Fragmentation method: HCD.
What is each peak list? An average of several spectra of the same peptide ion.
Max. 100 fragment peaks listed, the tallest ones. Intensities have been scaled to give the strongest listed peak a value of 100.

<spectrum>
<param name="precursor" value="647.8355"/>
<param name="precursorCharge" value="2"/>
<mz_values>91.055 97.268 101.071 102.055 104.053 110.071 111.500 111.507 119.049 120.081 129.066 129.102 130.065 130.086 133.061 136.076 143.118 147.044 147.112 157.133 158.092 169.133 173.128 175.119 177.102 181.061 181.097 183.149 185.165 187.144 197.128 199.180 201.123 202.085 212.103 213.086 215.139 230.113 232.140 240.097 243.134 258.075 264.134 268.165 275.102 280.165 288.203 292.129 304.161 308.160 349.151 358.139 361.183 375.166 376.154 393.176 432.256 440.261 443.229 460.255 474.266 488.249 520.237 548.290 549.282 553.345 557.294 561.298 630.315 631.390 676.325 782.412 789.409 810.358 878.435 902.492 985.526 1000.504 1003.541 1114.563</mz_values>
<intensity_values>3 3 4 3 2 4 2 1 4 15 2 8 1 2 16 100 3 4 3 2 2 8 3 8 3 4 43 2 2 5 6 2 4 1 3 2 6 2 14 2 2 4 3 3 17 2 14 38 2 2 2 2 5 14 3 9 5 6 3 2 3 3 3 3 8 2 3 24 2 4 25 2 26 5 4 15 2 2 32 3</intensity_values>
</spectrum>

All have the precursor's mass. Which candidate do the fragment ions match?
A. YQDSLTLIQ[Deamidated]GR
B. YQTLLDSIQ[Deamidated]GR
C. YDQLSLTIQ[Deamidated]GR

B: YQTLLDSIQ[Deamidated]GR. The counts of b and y ions that match are 6 for A, 11 for B and 5 for C.

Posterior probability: 99%
Ions assigned: 101.071: Imm-Q, 136.076: Imm-Y, 158.092: y1-NH3, 173.128: internal-SI-CO, 175.119: y1, 187.144: internal-TL-CO, 197.128: internal-TL-H2O, 201.123: internal-SI, 212.103: internal-QT-H2O, 215.139: internal-TL, 230.113: internal-QT, 232.140: y2, 243.134: internal-IQ[Deamidated], 264.134: a2, 275.102: b2-NH3, 292.129: b2, 361.183: y3, 375.166: b3-H2O, 376.154: b3-NH3, 393.176: b3, 474.266: y4, 488.249: b4-H2O, 557.294: y10-H2O++, 561.298: y5, 676.325: y6, 789.409: y7, 902.492: y8, 985.526: y9-H2O, 1003.541: y9, 1114.563: y10-NH3